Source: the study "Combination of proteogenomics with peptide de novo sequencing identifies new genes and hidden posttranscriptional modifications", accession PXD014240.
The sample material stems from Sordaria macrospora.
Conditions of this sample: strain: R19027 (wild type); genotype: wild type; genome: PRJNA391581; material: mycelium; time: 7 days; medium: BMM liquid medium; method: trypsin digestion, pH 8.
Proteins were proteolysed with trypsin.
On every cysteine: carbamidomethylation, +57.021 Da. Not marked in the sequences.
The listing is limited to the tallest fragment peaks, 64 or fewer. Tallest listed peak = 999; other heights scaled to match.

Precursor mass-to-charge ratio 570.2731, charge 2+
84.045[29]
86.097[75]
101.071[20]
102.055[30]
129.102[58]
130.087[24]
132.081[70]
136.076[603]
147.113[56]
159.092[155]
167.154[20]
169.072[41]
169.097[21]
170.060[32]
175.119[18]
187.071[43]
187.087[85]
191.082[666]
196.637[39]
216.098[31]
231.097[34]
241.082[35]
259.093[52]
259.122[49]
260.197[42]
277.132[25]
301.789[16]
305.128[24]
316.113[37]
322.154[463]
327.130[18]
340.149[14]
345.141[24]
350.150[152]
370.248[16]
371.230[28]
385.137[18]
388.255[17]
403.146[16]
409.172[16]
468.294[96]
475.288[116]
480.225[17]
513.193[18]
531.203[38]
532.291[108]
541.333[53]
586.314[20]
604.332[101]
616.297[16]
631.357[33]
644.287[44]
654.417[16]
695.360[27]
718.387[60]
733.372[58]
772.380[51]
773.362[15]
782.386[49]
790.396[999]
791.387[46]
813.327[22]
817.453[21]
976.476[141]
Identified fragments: 147.113 y_1 +K, 260.197 y_2 +L, 388.255 y_3 +Q, 475.288 y_4 +S, 604.332 y_5 +E, 733.372 y_6 +E, 790.396 y_7 +G, 976.476 y_8 +W, 350.150 b_2 +YW, 129.102 y_1-H2O, 130.087 y_1-NH3, 370.248 y_3-H2O, 371.230 y_3-NH3, 586.314 y_5-H2O, 772.380 y_7-H2O, 773.362 y_7-NH3, 480.225 y_8-NH3++, 322.154 a_2, 187.071 internal GE, 216.098 internal SQ, 231.097 internal EE-CO, 241.082 internal EE-H2O, 259.093 internal EE, 316.113 internal GEE, 327.130 internal ESQ-H2O, 345.141 internal ESQ, 403.146 internal GEES, 84.045 Imm-E-H2O, 86.097 Imm-L/I, 101.071 Imm-Q, 102.055 Imm-E, 136.076 Imm-Y, 159.092 Imm-W
Ranking:
- YWGEESQLK, probability 99%
Formula: C52H74N12O17 | Error: +1.9 ppm | Intensity explained: 66% | Cleavages seen: 8 of 8 | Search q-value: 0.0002 | Protein's organism: Sordaria macrospora | Precursor neutral mass: 1138.532 Da | Residues the ladder does not order: none